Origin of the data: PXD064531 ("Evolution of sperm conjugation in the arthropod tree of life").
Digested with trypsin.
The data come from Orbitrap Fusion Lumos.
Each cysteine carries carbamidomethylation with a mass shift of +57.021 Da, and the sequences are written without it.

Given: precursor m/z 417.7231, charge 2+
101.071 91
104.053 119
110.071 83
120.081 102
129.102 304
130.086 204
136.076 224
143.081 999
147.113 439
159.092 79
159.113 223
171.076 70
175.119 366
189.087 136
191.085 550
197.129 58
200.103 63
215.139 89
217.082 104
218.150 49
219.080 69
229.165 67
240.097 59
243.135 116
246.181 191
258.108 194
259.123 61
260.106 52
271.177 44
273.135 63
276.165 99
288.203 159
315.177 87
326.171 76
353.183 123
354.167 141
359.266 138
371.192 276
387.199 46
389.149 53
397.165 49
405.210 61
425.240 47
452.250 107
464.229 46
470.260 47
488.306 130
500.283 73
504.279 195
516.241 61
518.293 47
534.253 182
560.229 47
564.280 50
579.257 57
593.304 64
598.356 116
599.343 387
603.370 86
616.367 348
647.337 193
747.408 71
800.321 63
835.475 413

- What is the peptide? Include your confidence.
  1. SMQELVK (near certain, 99%)

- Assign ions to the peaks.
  [(101.071, "Imm-Q"), (104.053, "Imm-M"), (129.102, "y1-H2O"), (130.086, "y1-NH3"), (147.113, "y1"), (191.085, "a2"), (219.080, "b2"), (246.181, "y2"), (353.183, "QEL-H2O internal"), (359.266, "y3"), (371.192, "QEL internal"), (389.149, "MQE internal"), (470.260, "QELV internal"), (488.306, "y4"), (598.356, "y5-H2O"), (599.343, "y5-NH3"), (616.367, "y5"), (747.408, "y6")]

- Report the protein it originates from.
  3-hydroxyacyl-CoA dehydrogenase (g.25892, A0A1B6FJH3, Cuerna arida), residues 287 to 293 (not unique: other genes encoding it, 1).

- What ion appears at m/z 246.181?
  Ion y2 is the peak at m/z 246.181: the last 2 residues (VK), charge 1+.

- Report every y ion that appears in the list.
  y1, y2, y3, y4, y5 and y6.